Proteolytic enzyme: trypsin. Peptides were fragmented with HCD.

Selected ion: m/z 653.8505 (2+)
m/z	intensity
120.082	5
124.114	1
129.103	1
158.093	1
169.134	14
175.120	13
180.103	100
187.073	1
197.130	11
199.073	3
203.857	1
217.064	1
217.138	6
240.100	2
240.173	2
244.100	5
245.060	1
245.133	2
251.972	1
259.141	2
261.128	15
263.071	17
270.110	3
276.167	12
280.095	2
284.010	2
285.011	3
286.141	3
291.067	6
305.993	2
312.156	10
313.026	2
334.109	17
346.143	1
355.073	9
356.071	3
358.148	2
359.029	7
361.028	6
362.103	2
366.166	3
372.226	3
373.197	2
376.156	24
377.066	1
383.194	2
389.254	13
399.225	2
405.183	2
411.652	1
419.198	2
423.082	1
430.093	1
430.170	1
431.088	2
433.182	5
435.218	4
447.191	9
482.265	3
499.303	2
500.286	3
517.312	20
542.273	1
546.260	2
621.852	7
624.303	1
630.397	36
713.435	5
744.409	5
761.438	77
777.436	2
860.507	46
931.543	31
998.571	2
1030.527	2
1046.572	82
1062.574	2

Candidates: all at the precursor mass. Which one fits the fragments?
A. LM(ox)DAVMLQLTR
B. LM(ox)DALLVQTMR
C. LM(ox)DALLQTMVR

A, sequence LM(ox)DAVMLQLTR.

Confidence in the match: firm, 99%
Ion assignments: 175.120 is y1; 276.167 is y2; 389.254 is y3; 517.312 is y4; 630.397 is y5; 761.438 is y6; 860.507 is y7; 931.543 is y8; 1046.572 is y9; 261.128 is b2; 376.156 is b3; 447.191 is b4; 546.260 is b5; 158.093 is y1-NH3; 259.141 is y2-NH3; 372.226 is y3-NH3; 499.303 is y4-H2O; 500.286 is y4-NH3; 744.409 is y6-NH3; 197.130 is b2-CH4SO; 312.156 is b3-CH4SO; 358.148 is b3-H2O; 383.194 is b4-CH4SO; 482.265 is b5-CH4SO; 419.198 is a4; 621.852 is p-CH4SO²⁺; 187.073 is internal DA; 217.138 is internal ML-CO; 245.133 is internal ML; 263.071 is internal M(ox)D; 286.141 is internal DAV; 334.109 is internal M(ox)DA